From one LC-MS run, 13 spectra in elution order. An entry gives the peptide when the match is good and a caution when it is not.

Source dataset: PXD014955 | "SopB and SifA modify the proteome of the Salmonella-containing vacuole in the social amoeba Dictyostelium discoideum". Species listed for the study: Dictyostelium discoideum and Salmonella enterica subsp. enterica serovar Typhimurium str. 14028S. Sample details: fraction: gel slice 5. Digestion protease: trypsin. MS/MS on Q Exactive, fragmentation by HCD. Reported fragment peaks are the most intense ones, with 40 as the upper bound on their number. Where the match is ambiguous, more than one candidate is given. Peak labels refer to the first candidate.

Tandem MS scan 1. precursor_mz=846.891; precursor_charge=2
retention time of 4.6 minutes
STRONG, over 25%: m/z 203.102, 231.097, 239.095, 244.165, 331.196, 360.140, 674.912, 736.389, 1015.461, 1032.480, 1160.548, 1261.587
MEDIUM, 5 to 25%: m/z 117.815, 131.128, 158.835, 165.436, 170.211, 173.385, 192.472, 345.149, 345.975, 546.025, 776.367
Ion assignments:
203.102,a_2
231.097,b_2
244.165,y_2
331.196,y_3
360.140,b_3
776.367,y_7
1015.461,y_9-NH3
1032.480,y_9
1160.548,y_10
1261.587,y_11
First choice: TEEATQQQTSQESPK selected as M+1
Est. probability: 99%
Share of listed intensity explained: 62%
Species: Dictyostelium discoideum

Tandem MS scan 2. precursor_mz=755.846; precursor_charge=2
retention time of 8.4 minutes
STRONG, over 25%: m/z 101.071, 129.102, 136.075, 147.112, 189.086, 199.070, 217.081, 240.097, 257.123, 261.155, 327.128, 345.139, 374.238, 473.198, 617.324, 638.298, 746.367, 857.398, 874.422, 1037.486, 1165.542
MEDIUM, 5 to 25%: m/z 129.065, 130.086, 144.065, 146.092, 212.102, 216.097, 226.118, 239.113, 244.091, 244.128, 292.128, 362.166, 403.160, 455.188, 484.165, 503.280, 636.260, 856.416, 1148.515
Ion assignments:
101.071,immonium Q
129.102,y_1-H2O
130.086,y_1-NH3
136.075,immonium Y
147.112,y_1
189.086,a_2
199.070,b_2-H2O
216.097,internal-EN-CO
217.081,b_2
244.091,internal-EN
244.128,y_2-NH3
257.123,internal-QQ
261.155,y_2
292.128,internal-QY
327.128,b_3-H2O
345.139,b_3
374.238,y_3
455.188,b_4-H2O
473.198,b_4
503.280,y_4
617.324,y_5
636.260,b_5
638.298,y_10-H2O++
746.367,y_6
856.416,y_7-H2O
857.398,y_7-NH3
874.422,y_7
1037.486,y_8
1148.515,y_9-NH3
1165.542,y_9
First choice: DTQQYQENEINK selected as M+1
Est. probability: 99%
Share of listed intensity explained: 84%
Species: Dictyostelium discoideum

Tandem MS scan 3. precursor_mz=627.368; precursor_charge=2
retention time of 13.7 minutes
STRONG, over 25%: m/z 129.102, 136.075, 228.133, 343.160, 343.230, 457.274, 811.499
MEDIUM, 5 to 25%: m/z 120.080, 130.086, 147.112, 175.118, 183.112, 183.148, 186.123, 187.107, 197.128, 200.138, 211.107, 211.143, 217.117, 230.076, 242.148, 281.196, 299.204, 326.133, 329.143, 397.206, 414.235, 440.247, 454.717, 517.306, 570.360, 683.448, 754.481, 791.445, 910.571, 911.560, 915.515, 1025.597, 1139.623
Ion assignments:
129.102,y_1-H2O
130.086,y_1-NH3
147.112,y_1
197.128,internal-PV
200.138,a_2
211.107,b_2-NH3
228.133,b_2
230.076,internal-ND
242.148,internal-GAI
326.133,b_3-NH3
329.143,internal-NDV
343.160,b_3
343.230,y_3
440.247,y_4-NH3
457.274,y_4
570.360,y_5
683.448,y_6
754.481,y_7
811.499,y_8
910.571,y_9
1025.597,y_10
1139.623,y_11
First choice: LNDVGAIINPVK selected as M+1
Est. probability: 99%
Share of listed intensity explained: 68%
Species: Dictyostelium discoideum

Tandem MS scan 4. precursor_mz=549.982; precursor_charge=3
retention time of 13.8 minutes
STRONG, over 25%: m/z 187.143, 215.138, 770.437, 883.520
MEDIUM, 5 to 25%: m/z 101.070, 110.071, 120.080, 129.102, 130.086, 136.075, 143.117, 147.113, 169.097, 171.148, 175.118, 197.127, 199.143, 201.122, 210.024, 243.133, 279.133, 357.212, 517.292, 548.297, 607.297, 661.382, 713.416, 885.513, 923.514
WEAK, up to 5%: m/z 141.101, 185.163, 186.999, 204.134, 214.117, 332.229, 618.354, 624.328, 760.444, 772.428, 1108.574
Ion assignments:
129.102,y_1-H2O
130.086,y_1-NH3
136.075,immonium Y
147.113,y_1
171.148,a_2
199.143,b_2
332.229,y_2
548.297,y_4
661.382,y_5
760.444,y_6
923.514,y_7
1108.574,y_9
First choice: VVEIVNAYVLTDK(+57.02)K
Est. probability: 65%
Close rivals: VVEIVNAYVLTD(+57.02)KK, 10%

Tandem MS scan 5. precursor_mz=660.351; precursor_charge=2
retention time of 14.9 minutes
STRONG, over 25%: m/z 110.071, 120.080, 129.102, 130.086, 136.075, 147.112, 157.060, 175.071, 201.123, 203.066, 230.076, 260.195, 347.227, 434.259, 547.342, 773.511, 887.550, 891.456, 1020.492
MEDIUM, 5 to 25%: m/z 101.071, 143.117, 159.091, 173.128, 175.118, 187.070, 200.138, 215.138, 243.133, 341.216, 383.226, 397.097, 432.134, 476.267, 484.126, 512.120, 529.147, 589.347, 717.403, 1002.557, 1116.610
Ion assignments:
129.102,y_1-H2O
130.086,y_1-NH3
147.112,y_1
173.128,internal-LS-CO
175.071,a_2
201.123,internal-LS
203.066,b_2
230.076,internal-DN
260.195,y_2
341.216,internal-NLL
347.227,y_3
432.134,b_4
434.259,y_4
529.147,b_5-NH3
547.342,y_5
773.511,y_7
887.550,y_8
1116.610,y_10
First choice: SDNDNLLLSSIK selected as M+1
Est. probability: 90%
Share of listed intensity explained: 62%
Species: Dictyostelium discoideum

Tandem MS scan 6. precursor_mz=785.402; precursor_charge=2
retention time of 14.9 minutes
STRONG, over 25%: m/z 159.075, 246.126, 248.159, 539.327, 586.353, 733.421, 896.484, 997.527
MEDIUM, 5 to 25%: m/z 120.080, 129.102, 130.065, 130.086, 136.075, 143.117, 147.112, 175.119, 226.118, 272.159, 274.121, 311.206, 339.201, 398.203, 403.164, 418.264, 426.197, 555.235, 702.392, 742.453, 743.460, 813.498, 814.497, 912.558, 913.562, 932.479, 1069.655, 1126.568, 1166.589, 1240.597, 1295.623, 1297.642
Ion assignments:
120.080,immonium F
129.102,y_1-H2O
130.086,y_1-NH3
136.075,immonium Y
147.112,y_1
159.075,b_2
226.118,internal-PAG
248.159,y_2
272.159,b_3
339.201,internal-PAGI
418.264,y_4
426.197,b_5-NH3
555.235,b_6-NH3
586.353,y_6
733.421,y_7
896.484,y_8
997.527,y_9
1126.568,y_10
1297.642,y_12
First choice: TGLGNETYFPAGITK selected as M+1
Est. probability: 99%
Share of listed intensity explained: 59%
Species: Dictyostelium discoideum

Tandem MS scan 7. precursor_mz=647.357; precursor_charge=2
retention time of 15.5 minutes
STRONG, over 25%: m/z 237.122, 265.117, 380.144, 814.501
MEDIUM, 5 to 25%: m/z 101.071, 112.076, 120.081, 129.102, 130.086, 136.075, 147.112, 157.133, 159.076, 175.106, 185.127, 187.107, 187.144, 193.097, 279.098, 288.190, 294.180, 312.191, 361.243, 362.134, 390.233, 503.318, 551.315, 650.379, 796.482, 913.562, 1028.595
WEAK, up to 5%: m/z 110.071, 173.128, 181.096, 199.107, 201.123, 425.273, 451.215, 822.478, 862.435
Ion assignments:
129.102,y_1-H2O
130.086,y_1-NH3
136.075,immonium Y
147.112,y_1
181.096,internal-PT-H2O
187.107,internal-SV
199.107,internal-PT
237.122,a_2
265.117,b_2
279.098,internal-YD
294.180,internal-PTI-H2O
312.191,internal-PTI
362.134,b_3-H2O
380.144,b_3
390.233,y_4
425.273,internal-PTII
503.318,y_5
796.482,y_8-H2O
814.501,y_8
913.562,y_9
1028.595,y_10
First choice: TYDVPTIIGSVK selected as M+1
Est. probability: 99%
Share of listed intensity explained: 78%
Species: Dictyostelium discoideum

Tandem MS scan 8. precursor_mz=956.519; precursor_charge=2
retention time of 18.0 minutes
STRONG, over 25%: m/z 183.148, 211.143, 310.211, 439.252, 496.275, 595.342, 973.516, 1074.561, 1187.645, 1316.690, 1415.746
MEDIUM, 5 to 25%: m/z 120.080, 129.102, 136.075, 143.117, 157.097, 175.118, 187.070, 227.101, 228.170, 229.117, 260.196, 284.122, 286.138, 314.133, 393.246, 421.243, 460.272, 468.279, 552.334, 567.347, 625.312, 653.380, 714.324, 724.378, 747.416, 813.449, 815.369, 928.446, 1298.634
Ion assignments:
129.102,a_2
157.097,b_2
183.148,internal-PL-CO
187.070,internal-GE
211.143,internal-PL
227.101,internal-EP
229.117,internal-VE
260.196,y_2
284.122,internal-GEP
286.138,b_3
310.211,internal-PLV
314.133,internal-PES
439.252,internal-EPLV
460.272,y_4
468.279,a_5
496.275,b_5
552.334,internal-PLVEI
567.347,a_6
595.342,b_6
653.380,internal-PLVEIT
724.378,b_7
747.416,y_7
813.449,y_15++
973.516,y_9
1074.561,y_10
1187.645,y_11
1316.690,y_12
1415.746,y_13
First choice: VGEPLVEITPESSIAEIK selected as M+1
Est. probability: 99%
Share of listed intensity explained: 90%
Species: Dictyostelium discoideum

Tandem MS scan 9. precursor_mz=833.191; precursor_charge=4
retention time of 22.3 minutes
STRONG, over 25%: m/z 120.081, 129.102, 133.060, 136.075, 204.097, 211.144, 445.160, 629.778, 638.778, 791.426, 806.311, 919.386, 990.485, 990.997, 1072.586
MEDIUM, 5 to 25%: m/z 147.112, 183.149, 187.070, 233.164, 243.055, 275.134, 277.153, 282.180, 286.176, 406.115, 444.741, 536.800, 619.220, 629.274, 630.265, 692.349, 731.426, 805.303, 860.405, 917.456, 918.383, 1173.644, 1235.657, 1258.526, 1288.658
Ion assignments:
120.081,immonium F
129.102,y_1-H2O
136.075,immonium Y
147.112,y_1
183.149,internal-PL-CO
211.144,internal-PL
275.134,b_2-NH3
277.153,internal-YL
282.180,internal-PLA
444.741,b_8++
536.800,b_10++
692.349,b_6
731.426,y_6
791.426,b_7
860.405,y_15++
990.485,y_17++
1072.586,b_10
1173.644,y_10
1235.657,b_11
1288.658,y_11
First choice: KYESIAVPLAYLFIDSTQDNTQVLEDVKK selected as M+2
Est. probability: 90%
Share of listed intensity explained: 53%
Species: Dictyostelium discoideum

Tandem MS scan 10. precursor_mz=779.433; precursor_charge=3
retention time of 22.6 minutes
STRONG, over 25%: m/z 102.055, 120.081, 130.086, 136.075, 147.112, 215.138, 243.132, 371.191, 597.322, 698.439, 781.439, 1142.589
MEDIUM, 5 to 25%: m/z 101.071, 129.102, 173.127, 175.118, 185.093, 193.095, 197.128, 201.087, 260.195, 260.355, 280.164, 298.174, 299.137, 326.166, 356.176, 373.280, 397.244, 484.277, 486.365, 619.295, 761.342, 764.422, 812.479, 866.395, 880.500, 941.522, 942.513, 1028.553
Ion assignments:
101.071,immonium Q
102.055,immonium E
129.102,y_1-H2O
130.086,y_1-NH3
147.112,y_1
201.087,internal-AE
215.138,a_2
243.132,b_2
260.195,y_2
280.164,internal-LPS-H2O
298.174,internal-LPS
326.166,internal-PDL
371.191,b_3
373.280,y_3
397.244,internal-PSLV
484.277,b_4
486.365,y_4
597.322,internal-PSLVAE
698.439,y_6
764.422,b_7-NH3
781.439,b_7
812.479,y_7
880.500,b_8
941.522,y_8
1028.553,y_9
1142.589,y_10
First choice: LEQLPSLVAEINSENPDLILK selected as M+1
Est. probability: 99%
Share of listed intensity explained: 72%
Species: Dictyostelium discoideum

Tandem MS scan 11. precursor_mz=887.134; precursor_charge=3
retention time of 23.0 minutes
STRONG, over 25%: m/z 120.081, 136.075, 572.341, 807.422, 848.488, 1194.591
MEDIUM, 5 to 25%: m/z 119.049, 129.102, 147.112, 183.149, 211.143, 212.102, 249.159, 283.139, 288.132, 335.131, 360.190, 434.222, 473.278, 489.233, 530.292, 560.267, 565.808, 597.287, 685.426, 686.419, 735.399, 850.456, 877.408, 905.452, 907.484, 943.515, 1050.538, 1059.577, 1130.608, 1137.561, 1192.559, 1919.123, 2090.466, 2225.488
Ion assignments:
120.081,immonium F
129.102,y_1-H2O
136.075,immonium Y
147.112,y_1
183.149,internal-IP-CO
211.143,internal-IP
212.102,internal-PGG
283.139,internal-PGGA
360.190,b_3
434.222,y_4
473.278,b_4
489.233,internal-PLYD
560.267,internal-PLYDA
572.341,b_5
597.287,y_5
685.426,internal-PVIVYI
735.399,b_6
807.422,y_7
848.488,b_7
905.452,y_19++
1050.538,y_10
1059.577,b_10
1130.608,b_11
1137.561,y_11
1194.591,y_12
First choice: YPVIVYIPGGAFSVGSGSVPLYDATK selected as M+2
Est. probability: 98%
Share of listed intensity explained: 84%

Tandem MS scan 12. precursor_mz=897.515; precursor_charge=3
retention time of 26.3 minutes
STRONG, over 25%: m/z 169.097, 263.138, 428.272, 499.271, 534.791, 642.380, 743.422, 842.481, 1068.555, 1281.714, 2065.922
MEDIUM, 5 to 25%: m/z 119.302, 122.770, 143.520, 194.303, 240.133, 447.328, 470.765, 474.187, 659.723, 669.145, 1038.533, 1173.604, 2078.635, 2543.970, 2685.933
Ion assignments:
642.380,y_6
743.422,y_7
1068.555,b_11
First choice: LGPM(+15.99)DLLLAGAVAGIPAASLVTPADVIK selected as M+1
Est. probability: 60%

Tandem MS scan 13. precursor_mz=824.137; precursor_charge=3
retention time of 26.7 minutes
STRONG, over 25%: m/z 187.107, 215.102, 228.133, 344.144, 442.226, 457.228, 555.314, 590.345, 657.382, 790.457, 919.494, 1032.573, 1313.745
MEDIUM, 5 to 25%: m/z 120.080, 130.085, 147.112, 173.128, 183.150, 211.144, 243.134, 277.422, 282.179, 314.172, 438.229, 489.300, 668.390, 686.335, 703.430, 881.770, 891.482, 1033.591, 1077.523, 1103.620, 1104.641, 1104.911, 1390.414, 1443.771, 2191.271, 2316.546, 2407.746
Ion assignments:
130.085,y_1-NH3
147.112,y_1
187.107,a_2
211.144,internal-PL
215.102,b_2
228.133,internal-VQ
243.134,internal-LE
282.179,internal-PLA
314.172,b_3
442.226,b_4
489.300,y_4
555.314,b_5
590.345,y_5
657.382,y_12++
668.390,b_6
703.430,y_6
790.457,y_7
919.494,y_8
1032.573,y_9
1103.620,y_10
1313.745,y_12
First choice: DVVQLIGTTVEPLALESITTQLK selected as M+2
Est. probability: 99%
Share of listed intensity explained: 69%
Species: Dictyostelium discoideum